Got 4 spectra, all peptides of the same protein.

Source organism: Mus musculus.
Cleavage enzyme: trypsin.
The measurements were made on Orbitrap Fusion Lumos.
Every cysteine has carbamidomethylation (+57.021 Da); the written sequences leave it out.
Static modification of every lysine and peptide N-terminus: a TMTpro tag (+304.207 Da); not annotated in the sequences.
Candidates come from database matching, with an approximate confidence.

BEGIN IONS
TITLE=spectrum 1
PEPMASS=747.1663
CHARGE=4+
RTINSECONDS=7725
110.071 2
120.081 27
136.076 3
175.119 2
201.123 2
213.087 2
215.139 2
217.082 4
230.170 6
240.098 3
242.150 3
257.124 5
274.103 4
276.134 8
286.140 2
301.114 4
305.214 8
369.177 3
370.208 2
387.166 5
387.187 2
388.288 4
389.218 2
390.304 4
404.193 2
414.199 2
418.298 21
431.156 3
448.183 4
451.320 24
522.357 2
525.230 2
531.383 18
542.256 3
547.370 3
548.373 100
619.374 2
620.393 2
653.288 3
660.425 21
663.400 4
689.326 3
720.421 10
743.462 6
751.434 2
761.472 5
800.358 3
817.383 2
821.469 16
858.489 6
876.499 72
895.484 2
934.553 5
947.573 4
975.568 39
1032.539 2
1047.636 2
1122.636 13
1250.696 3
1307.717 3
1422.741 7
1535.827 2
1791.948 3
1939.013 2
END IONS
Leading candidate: ILETDVFQGDIQQFLITGDPK 99%
Fragment ions:
451.32: y1
548.37: y2
663.40: y3
720.42: y4
821.47: y5
934.55: y6
1047.64: y7
418.30: b1
531.38: b2
660.43: b3
761.47: b4
876.50: b5
975.57: b6
1122.64: b7
1250.70: b8
1307.72: b9
1422.74: b10
1535.83: b11
1791.95: b13
1939.01: b14
743.46: b4-H2O
858.49: b5-H2O
390.30: a1
947.57: a6
213.09: DP internal
215.14: IT internal
217.08: TD internal
242.15: IQ internal
257.12: QQ internal
274.10: TGD internal
276.13: FQ internal
286.14: GDI internal
301.11: QGD internal
370.21: IQQ internal
387.19: ITGD internal
389.22: QFL internal
404.19: QQF internal
414.20: QGDI internal
448.18: FQGD internal
120.08: imm(F)
305.21: tag ion

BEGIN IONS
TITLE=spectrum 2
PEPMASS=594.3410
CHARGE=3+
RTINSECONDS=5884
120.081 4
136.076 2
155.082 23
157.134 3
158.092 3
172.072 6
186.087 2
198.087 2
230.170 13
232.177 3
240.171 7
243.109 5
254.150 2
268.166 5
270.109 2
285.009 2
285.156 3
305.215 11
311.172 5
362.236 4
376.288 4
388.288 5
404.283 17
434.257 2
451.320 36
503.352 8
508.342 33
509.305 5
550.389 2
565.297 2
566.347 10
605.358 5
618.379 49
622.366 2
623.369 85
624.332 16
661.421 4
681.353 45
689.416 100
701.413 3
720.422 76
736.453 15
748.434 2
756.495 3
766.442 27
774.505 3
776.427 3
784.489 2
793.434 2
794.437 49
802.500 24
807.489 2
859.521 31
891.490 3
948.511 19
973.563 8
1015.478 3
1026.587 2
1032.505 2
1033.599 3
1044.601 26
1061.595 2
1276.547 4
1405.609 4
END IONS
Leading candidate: GFDGLPGLPGDK 99%
Fragment ions:
451.32: y1
566.35: y2
623.37: y3
720.42: y4
362.24: b1
509.31: b2
624.33: b3
681.35: b4
794.44: b5
891.49: b6
948.51: b7
1061.60: b8
605.36: y3-H2O
776.43: b5-H2O
766.44: a5
1033.60: a8
155.08: PG internal
268.17: GLP internal
270.11: PGD internal
120.08: imm(F)
305.22: tag ion
Probable co-eluting peptide: VVDALGNAIDGK, charge 3, m/z 594.02; its peaks: b2 503.35, y2 508.34, b3 618.38, b4 689.42, y4 736.45, b5 802.50, y5 807.49, b6 859.52, b7 973.56, b8 1044.60

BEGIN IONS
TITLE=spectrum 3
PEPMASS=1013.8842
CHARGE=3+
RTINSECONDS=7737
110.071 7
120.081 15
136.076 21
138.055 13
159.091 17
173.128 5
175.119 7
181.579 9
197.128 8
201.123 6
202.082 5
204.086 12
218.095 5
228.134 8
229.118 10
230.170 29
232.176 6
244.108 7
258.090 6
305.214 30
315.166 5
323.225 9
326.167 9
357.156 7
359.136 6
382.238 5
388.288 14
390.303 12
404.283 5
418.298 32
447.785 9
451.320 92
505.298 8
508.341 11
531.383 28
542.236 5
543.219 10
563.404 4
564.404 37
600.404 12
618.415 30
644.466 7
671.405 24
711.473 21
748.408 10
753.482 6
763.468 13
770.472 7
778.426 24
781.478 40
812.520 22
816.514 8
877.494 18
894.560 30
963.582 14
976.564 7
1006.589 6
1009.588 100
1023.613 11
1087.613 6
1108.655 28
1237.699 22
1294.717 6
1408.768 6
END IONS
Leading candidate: LLSYLDVEGNSINMVQM[Oxidation]TFLK 95%
Fragment ions:
451.32: y1
564.40: y2
711.47: y3
812.52: y4
1087.61: y6
418.30: b1
531.38: b2
618.42: b3
781.48: b4
894.56: b5
1009.59: b6
1108.66: b7
1237.70: b8
1294.72: b9
1408.77: b10
1023.61: y6-CH4SO
600.40: b3-H2O
763.47: b4-H2O
390.30: a1
753.48: a4
173.13: LS-CO internal
201.12: LS internal
202.08: NS internal
228.13: IN internal
229.12: LD internal
315.17: NSI internal
120.08: imm(F)
136.08: imm(Y)
305.21: tag ion

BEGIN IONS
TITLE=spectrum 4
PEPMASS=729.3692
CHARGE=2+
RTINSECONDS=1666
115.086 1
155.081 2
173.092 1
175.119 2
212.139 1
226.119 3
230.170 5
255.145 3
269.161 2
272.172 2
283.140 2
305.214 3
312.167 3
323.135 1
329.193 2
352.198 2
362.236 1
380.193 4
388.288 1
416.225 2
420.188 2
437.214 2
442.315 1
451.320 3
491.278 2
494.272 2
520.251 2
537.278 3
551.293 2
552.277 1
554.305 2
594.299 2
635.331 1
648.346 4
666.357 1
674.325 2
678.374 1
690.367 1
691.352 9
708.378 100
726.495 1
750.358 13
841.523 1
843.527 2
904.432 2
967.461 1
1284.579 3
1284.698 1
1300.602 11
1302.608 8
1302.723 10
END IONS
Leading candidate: GESGDPGPQGPR 99%
Fragment ions:
175.12: y1
272.17: y2
329.19: y3
554.31: y5
708.38: y7
967.46: y10
362.24: b1
491.28: b2
635.33: b4
750.36: b5
904.43: b7
255.15: y2-NH3
312.17: y3-NH3
537.28: y5-NH3
594.30: y6-NH3
691.35: y7-NH3
155.08: PG internal
226.12: PQ internal
283.14: GPQ internal
380.19: PGPQ internal
437.21: PGPQG internal
305.21: tag ion

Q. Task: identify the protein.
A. Collagen alpha-1(XI) chain (Col11a1, Q61245).